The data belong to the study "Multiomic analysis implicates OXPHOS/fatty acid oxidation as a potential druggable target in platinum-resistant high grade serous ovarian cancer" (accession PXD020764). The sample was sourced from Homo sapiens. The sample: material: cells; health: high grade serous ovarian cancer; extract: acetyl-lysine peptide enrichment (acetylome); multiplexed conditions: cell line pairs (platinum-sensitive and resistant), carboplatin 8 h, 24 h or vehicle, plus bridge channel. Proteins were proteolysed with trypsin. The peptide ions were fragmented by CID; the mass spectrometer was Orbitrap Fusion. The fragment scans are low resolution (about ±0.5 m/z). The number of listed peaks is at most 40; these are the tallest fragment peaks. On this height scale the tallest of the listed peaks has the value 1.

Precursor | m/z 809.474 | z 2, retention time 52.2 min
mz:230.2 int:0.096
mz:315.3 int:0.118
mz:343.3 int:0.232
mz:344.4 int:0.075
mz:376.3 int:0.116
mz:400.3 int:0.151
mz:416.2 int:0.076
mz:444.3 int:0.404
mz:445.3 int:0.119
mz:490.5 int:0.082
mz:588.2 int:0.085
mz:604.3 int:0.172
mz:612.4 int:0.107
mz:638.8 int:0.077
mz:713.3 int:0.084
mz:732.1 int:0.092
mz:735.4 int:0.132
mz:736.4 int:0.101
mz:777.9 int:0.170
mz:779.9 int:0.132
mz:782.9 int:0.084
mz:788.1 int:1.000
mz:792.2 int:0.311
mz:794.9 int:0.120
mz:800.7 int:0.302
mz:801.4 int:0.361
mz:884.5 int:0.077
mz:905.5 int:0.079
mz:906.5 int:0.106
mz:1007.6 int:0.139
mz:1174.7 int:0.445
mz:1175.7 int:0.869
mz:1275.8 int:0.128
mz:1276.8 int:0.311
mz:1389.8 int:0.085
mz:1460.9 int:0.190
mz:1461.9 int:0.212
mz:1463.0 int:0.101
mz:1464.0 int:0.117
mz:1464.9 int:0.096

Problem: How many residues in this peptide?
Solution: 10 residues long.

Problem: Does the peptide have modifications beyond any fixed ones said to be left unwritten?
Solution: Yes, list a TMT 6/10/11-plex tag on the N-terminus, acetylation on K6 and a TMT 6/10/11-plex tag on K10.

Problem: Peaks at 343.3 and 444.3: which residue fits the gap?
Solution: Taking the difference yields 101.0, in agreement with threonine (T), residue mass 101.0.

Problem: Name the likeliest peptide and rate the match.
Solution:
* (tmt)-LTPATK(ac)MNNK(tmt) [very high, 99%]

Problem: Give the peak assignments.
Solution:
315.3  a1
343.3  b1
376.3  y1
416.2  a2
444.3  b2
445.3  b2 iso1
490.5  y2
588.2  y8++
604.3  y3
612.4  b4
638.8  y9++
713.3  b5
735.4  y4
800.7  prec-H2O++
801.4  prec-NH3++
905.5  y5
1174.7  y8
1275.8  y9

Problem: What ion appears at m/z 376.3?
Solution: At m/z 376.3 the ion is y1, which denotes the last residue (K), charge 1+.